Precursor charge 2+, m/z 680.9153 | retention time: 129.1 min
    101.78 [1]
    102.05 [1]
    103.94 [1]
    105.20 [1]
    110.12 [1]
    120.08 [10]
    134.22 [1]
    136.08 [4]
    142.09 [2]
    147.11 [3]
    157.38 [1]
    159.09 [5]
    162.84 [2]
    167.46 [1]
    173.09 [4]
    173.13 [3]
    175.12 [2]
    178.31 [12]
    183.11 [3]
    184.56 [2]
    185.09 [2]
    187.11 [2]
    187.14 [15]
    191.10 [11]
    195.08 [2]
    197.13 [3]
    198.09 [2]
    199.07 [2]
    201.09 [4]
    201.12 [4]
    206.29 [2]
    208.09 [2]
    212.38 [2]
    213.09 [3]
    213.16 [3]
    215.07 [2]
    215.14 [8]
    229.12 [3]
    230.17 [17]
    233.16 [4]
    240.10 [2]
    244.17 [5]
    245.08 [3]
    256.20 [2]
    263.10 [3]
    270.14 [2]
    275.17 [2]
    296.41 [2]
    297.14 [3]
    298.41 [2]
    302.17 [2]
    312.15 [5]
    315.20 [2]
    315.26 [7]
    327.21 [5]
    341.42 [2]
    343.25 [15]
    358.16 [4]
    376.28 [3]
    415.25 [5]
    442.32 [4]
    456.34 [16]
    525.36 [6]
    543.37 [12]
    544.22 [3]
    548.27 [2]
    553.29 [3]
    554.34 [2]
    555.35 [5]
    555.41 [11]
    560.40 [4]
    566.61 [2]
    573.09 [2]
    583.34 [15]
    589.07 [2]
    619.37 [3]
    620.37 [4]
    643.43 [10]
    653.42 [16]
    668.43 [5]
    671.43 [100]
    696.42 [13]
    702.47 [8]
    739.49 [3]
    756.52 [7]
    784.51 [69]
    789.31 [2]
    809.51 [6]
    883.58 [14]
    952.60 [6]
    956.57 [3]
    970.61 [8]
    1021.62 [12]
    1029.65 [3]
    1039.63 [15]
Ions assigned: b(4) 671.43 | b(5) 784.51 | whole tag 230.17 | b(2) 456.34 | b(4)-18 653.42 | IT-28 internal 187.14 | b(1) 343.25 | b(8)-18 1039.63 | b(6) 883.58 | b(3) 543.37 | y(2) 191.10 | a(4) 643.43 | b(7) 970.61 | IT internal 215.14 | a(5) 756.52 | a(1) 315.26 | b(3)-18 525.36 | b(7)-18 952.60 | y(2)-18 173.09 | IS internal 201.12 | IT-18 internal 197.13 | IS-18 internal 183.11 | IS-28 internal 173.13 | IV internal 213.16 | SIT internal 302.17 | VS internal 187.11
Likeliest peptide: (+229.16)-LISQIVSSITA - confident, 99%
PTMs: a TMT 6/10/11-plex tag on the N-terminus | Bonds covered: 8 of 10 | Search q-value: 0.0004 | Order taken from the database: S8-I9, T10-A11

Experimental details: Sample species: Mus musculus. Sample details: material: jejunal tissue. Proteins were digested with trypsin. Recorded with HCD fragmentation (instrument: Orbitrap Fusion Lumos).